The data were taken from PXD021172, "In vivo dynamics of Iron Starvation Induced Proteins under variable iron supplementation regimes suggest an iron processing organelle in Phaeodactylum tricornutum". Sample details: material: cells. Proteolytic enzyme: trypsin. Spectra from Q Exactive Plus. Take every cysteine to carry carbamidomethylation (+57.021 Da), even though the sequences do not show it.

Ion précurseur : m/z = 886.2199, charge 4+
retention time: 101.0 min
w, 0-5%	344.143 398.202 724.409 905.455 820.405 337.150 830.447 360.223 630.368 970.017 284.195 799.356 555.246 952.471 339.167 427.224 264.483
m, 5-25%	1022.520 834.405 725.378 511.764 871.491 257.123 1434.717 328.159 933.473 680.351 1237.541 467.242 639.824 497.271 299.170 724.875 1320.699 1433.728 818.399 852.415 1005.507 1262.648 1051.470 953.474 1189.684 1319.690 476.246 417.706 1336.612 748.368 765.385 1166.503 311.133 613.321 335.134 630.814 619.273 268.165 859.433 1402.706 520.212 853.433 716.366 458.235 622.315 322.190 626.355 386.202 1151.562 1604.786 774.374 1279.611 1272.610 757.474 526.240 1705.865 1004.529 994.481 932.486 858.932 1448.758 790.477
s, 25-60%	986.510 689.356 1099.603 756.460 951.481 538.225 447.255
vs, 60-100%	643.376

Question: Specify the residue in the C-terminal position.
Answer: Lysine, K.

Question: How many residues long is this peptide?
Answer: A total of 33 residues.

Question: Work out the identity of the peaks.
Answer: 360.223 = y3 | 447.255 = y4 | 643.376 = y6 | 322.190 = y6(2+) | 756.460 = y7 | 871.491 = y8 | 986.510 = y9 | 1099.603 = y10 | 1262.648 = y11 | 1319.690 = y12 | 1433.728 = y13 | 555.246 = b5 | 765.385 = b7 | 852.415 = b8 | 951.481 = b9 | 1022.520 = b10 | 1448.758 = b14 | 626.355 = y6-17 | 337.150 = b3-17 | 538.225 = b5-17 | 748.368 = b7-17 | 834.405 = b8-18 | 933.473 = b9-18 | 1004.529 = b10-18 | 1005.507 = b10-17 | 257.123 = int. QQ | 284.195 = int. VAL | 299.170 = int. VAQ | 328.159 = int. AQQ | 335.134 = int. NGY | 344.143 = int. LDD | 386.202 = int. SVAQ | 398.202 = int. PVSN | 497.271 = int. PVSNV | 1320.699 = y12 13C

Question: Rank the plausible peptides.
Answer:
#1 QPQNSPLSVAQQVALIYTGINGYLDDLPVSNVK (near certain, 99%)

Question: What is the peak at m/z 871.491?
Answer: The ion observed at m/z 871.491 is y8. It represents the last 8 residues (DLPVSNVK), charge 1+.

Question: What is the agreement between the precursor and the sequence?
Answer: The expected m/z is 886.2189, making the error +1.2 ppm.

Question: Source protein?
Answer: ATP synthase subunit alpha, chloroplastic (atpA, A0T0F1), residues 423 to 455.